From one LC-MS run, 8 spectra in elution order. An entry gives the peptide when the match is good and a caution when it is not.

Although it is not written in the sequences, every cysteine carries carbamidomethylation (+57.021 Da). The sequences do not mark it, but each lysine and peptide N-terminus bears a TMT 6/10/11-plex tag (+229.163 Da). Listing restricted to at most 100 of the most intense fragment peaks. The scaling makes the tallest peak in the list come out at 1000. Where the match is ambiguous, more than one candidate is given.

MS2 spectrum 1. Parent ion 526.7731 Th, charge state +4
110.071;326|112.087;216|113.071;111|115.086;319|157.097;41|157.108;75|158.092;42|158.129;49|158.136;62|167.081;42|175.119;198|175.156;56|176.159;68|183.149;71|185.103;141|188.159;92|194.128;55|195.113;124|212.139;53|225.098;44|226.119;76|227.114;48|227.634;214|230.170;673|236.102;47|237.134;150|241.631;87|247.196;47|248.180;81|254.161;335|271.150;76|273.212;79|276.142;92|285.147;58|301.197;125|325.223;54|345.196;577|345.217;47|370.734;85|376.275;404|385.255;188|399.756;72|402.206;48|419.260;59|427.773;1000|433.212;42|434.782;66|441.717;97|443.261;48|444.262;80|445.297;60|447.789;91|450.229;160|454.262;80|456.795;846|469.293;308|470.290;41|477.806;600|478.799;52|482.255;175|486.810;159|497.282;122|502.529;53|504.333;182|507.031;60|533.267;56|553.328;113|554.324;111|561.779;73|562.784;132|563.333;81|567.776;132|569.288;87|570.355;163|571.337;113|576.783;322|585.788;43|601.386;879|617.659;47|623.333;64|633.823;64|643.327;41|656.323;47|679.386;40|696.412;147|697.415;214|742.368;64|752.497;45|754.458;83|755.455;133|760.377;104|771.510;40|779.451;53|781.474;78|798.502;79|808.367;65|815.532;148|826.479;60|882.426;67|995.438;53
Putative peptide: DHSSSRPSS[+79.9663]PRPQK (confidence 85%); DHSSSRPS[+79.9663]SPRPQK (confidence 15%)
Calculated monoisotopic mass: 2103.0628 Da
Share of listed intensity explained: 42%
From protein: BTB/POZ domain-containing protein 10 (BTBD10, Q9BSF8)
Measured neutral mass: 2103.063 Da
Order not shown by the fragments: S5-R6, P7-S9, P10-R11
Explained peaks for the first candidate:
y1 376.275
y2 504.333
y3 601.386
y3^2+ 301.197
y5^2+ 427.773
b1 345.196
b2 482.255
b2^2+ 241.631
b3 569.288
b3^2+ 285.147
b4 656.323
b6^2+ 450.229
y4-NH3^2+ 370.734
y5-NH3^2+ 419.260
y8-H3PO4^2+ 554.324
b3-H2O^2+ 276.142
b6-NH3 882.426
b6-NH3^2+ 441.717
b8-H2O^2+ 533.267
b9-H3PO4^2+ 576.783
a2 454.262
H immonium 110.071
R-NH3 immonium 112.087
whole tag 230.170

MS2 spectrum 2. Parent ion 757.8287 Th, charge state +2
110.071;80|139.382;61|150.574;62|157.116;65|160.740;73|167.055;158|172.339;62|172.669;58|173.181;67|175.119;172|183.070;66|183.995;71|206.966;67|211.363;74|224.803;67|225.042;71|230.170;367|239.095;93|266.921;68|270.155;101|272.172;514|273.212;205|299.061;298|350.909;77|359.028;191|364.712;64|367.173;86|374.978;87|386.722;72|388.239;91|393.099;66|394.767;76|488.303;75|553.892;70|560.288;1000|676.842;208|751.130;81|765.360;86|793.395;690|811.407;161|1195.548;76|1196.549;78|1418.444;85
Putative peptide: ASGDPGASGM[+15.9949]S[+79.9663]PR (confidence 80%); ASGDPGAS[+79.9663]GM[+15.9949]SPR (confidence 10%)
From protein: Putative RNA-binding protein 15B (RBM15B, Q8NDT2)
Measured neutral mass: 1513.643 Da
Explained peaks for the first candidate:
y1 175.119
y2 272.172
b2 388.239
b4 560.288
a1 273.212
whole tag 230.170

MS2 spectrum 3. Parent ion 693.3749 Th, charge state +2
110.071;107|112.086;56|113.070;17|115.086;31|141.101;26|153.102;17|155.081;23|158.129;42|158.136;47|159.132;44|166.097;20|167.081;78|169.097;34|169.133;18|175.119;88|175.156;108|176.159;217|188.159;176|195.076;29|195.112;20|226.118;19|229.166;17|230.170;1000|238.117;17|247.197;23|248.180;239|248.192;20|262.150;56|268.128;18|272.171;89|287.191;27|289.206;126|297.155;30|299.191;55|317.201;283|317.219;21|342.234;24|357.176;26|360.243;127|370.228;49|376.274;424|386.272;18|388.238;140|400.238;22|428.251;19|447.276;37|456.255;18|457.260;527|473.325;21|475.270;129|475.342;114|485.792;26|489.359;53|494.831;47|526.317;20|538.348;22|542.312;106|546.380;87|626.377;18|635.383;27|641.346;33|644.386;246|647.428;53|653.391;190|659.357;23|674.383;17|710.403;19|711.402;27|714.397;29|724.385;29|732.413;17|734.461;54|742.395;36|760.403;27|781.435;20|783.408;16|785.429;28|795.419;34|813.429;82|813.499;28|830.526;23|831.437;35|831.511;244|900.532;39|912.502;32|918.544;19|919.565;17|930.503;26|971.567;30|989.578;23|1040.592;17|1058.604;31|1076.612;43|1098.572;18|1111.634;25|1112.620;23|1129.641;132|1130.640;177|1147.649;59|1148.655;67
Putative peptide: SAS[+79.9663]PSTAVK (confidence 95%)
Calculated monoisotopic mass: 1384.7369 Da
Share of listed intensity explained: 51%
From protein: Mitochondria-eating protein (SPATA18, Q8TC71)
Measured neutral mass: 1384.735 Da
Order not shown by the fragments: none
Explained peaks:
y1 376.274
y2 475.342
y3 546.380
y4 647.428
y5 734.461
y6 831.511
b1 317.201
b2 388.238
y6-H2O 813.499
y7-H3PO4 900.532
y8-H3PO4 971.567
b2-H2O 370.228
b3-H3PO4 457.260
b5-H3PO4 641.346
b6-H3PO4 742.395
b7-H3PO4 813.429
b8-H3PO4 912.502
a1 289.206
a2 360.243
parent-H3PO4^2+ 644.386
internal PSTA 357.176
whole tag 230.170

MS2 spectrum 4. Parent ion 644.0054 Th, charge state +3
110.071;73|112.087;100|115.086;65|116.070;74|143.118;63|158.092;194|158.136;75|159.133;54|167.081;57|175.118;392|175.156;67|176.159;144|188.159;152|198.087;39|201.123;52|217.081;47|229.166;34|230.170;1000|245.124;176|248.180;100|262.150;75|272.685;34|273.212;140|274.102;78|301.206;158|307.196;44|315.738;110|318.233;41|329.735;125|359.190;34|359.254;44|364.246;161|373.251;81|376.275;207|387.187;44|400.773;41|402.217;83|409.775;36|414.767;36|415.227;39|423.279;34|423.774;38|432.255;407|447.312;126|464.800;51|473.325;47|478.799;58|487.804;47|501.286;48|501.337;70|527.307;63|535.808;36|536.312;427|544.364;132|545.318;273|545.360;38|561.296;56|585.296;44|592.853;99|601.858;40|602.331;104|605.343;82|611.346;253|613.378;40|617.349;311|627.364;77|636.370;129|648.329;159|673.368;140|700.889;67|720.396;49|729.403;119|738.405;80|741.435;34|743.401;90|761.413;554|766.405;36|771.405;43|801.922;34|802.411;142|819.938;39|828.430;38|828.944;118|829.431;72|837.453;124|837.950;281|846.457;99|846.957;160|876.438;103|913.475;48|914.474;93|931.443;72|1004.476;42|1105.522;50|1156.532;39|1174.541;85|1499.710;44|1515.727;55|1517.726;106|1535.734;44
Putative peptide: AKS[+79.9663]TQDLSEGISR (confidence 55%); AKST[+79.9663]QDLSEGISR (confidence 40%)
From protein: A-kinase anchor protein 5 (AKAP5, P24588)
Measured neutral mass: 1928.994 Da
Explained peaks for the first candidate:
y1 175.118
y2 262.150
y4 432.255
y5 561.296
y6 648.329
y7 761.413
y8 876.438
b1 301.206
b2^2+ 329.735
b6^2+ 585.296
y1-NH3 158.092
y2-NH3 245.124
y4-NH3 415.227
y7-H2O 743.401
b3-H3PO4^2+ 364.246
b4-H3PO4^2+ 414.767
b5-H3PO4^2+ 478.799
b6-H3PO4^2+ 536.312
b7-H3PO4^2+ 592.853
b8-H3PO4^2+ 636.370
b9-H3PO4^2+ 700.889
b10-H3PO4^2+ 729.403
a1 273.212
parent-H3PO4^3+ 611.346
internal SEG 274.102
internal LSEG 387.187
R-NH3 immonium 112.087
whole tag 230.170

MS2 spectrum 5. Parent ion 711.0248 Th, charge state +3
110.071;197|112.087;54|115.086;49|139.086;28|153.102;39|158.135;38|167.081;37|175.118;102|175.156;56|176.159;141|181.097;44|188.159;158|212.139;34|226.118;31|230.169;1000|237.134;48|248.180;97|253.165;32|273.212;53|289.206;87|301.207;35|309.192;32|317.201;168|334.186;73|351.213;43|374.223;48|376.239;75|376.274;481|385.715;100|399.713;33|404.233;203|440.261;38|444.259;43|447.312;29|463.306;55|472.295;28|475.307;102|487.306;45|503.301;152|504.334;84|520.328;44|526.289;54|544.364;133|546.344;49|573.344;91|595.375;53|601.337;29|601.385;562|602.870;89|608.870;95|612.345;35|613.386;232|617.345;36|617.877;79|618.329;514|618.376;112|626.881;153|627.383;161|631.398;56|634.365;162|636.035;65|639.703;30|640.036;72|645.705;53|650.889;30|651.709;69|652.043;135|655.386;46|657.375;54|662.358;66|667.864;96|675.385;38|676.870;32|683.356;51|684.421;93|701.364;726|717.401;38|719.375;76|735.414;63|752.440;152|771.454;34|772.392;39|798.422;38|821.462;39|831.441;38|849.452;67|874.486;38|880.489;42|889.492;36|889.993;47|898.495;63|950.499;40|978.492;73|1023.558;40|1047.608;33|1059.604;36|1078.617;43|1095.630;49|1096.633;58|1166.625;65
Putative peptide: SSVDT[+79.9663]PPRLST[+79.9663]PQK (confidence 90%); SSVDT[+79.9663]PPRLS[+79.9663]TPQK (confidence 10%)
Calculated monoisotopic mass: 2130.0529 Da
Share of listed intensity explained: 48%
From protein: Male-specific lethal 1 homolog (MSL1, Q68DK7)
Measured neutral mass: 2130.053 Da
Order not shown by the fragments: T5-T11
Explained peaks for the first candidate:
y1 376.274
y2 504.334
y3 601.385
b1 317.201
b2 404.233
b3 503.301
b4 618.329
y2-NH3 487.306
y4-H3PO4 684.421
y5-H3PO4 771.454
y9-H3PO4^2+ 617.877
b5-H3PO4 701.364
b6-H3PO4 798.422
b8-H3PO4^2+ 526.289
a1 289.206
a2 376.239
a3 475.307
internal PPR 351.213
R-NH3 immonium 112.087
whole tag 230.169
y9-H3PO4^2+ 13C 618.376

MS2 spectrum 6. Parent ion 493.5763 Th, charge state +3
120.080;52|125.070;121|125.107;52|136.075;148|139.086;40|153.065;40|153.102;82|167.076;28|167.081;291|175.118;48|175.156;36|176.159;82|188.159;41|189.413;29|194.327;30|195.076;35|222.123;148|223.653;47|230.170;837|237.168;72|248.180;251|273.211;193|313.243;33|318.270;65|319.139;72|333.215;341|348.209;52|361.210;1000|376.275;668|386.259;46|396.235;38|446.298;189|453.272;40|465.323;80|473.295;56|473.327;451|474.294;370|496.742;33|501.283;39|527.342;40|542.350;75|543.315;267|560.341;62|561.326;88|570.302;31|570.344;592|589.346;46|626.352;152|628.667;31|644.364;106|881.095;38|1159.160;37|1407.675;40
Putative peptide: MIST[+79.9663]PS[+79.9663]PK (confidence 98%)
Calculated monoisotopic mass: 1477.7059 Da
Share of listed intensity explained: 57%
From protein: Nuclear cap-binding protein subunit 3 (NCBP3, Q53F19)
Measured neutral mass: 1477.707 Da
Order not shown by the fragments: T4-S6
Explained peaks:
y1 376.275
y2 473.327
y2^2+ 237.168
b1 361.210
b2 474.294
b3 561.326
y3-H3PO4 542.350
b3-H2O 543.315
b4-H3PO4 644.364
a1 333.215
a2 446.298
whole tag 230.170

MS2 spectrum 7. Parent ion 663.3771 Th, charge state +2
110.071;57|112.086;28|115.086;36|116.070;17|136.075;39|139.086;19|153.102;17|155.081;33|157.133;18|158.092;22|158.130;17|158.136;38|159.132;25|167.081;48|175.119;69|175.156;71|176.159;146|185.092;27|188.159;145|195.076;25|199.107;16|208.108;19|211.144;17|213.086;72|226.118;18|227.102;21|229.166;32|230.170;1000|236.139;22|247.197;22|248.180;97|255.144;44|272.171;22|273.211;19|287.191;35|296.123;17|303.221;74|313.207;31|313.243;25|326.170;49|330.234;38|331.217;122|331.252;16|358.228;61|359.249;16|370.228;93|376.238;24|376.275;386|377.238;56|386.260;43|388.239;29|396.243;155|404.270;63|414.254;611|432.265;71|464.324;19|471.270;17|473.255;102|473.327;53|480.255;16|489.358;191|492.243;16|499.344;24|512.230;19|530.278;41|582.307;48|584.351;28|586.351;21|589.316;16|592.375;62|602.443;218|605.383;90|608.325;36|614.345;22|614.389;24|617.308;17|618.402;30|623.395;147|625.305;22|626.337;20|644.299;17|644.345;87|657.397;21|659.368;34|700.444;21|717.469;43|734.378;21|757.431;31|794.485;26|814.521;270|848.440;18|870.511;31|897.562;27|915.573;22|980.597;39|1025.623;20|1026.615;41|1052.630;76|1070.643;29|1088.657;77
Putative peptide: TT[+79.9663]PDIIK (confidence 60%); TT[+79.9663]PDLIK (confidence 35%)
Measured neutral mass: 1324.740 Da
Explained peaks for the first candidate:
y1 376.275
y2 489.358
y3 602.443
y4 717.469
y5 814.521
b1 331.217
b2 512.230
y1-NH3 359.249
y4-NH3 700.444
y6-H3PO4 897.562
b2-H3PO4 414.254
b4-H3PO4 626.337
a1 303.221
parent-H3PO4^2+ 614.389
internal PDI 326.170
whole tag 230.170

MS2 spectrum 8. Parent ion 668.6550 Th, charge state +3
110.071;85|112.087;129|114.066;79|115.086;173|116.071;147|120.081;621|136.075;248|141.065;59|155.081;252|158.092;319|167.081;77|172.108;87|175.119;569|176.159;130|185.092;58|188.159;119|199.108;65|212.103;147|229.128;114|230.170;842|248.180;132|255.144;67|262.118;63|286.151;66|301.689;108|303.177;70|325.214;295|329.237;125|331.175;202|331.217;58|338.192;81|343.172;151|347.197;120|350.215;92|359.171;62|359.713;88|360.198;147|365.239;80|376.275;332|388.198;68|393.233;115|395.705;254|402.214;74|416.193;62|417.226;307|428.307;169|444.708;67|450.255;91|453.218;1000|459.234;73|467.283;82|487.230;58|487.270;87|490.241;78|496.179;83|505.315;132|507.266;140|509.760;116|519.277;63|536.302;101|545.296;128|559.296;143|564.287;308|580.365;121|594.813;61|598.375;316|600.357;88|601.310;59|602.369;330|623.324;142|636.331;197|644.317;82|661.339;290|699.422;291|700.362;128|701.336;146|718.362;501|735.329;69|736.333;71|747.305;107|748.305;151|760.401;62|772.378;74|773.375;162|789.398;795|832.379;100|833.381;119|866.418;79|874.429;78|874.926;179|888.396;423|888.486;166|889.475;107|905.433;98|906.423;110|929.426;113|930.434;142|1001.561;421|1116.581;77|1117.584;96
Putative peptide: YGS[+79.9663]RDDLVAGPGFGGAR (confidence 99%)
Calculated monoisotopic mass: 2002.9465 Da
Share of listed intensity explained: 57%
From protein: Palmitoyltransferase ZDHHC8 (ZDHHC8, Q9ULC8)
Measured neutral mass: 2002.943 Da
Order not shown by the fragments: S3-D5, L7-V8, G15-A16
Explained peaks:
y1 175.119
y3 303.177
y4 360.198
y5 507.266
y6 564.287
y7 661.339
y7^2+ 331.175
y8 718.362
y9 789.398
y11 1001.561
y12 1116.581
b1 393.233
b2 450.255
y1-NH3 158.092
y2-NH3 229.128
y3-NH3 286.151
y4-NH3 343.172
y5-NH3 490.241
y7-NH3 644.317
y8-NH3 701.336
y9-NH3 772.378
b3-H3PO4 519.277
b4-H3PO4^2+ 338.192
b5-H3PO4^2+ 395.705
b6-H3PO4 905.433
b6-H3PO4^2+ 453.218
b7-H3PO4^2+ 509.760
b8-H3PO4 1117.584
b8-H3PO4^2+ 559.296
b9-H3PO4^2+ 594.813
b10-H3PO4^2+ 623.324
b12-H3PO4^2+ 700.362
b16-H2O^2+ 906.423
a1 365.239
internal GP 155.081
internal GPG 212.103
internal GFG 262.118
internal GPGF 359.171
internal PGFGG 416.193
internal PGFGGA 487.230
R-NH3 immonium 112.087
F immonium 120.081
Y immonium 136.075
whole tag 230.170

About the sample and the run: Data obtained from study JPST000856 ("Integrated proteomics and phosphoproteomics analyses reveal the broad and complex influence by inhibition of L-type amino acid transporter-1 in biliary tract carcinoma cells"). Origin (species): Homo sapiens. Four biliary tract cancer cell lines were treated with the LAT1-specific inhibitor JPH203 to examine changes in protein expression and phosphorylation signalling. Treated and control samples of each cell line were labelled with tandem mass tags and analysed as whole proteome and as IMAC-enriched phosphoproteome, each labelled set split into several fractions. The sample: strain: KKU-100; material: biliary tract cancer cells; extract: IMAC phosphopeptide enrichment. Proteolysis: trypsin. The peptides were measured on Q Exactive.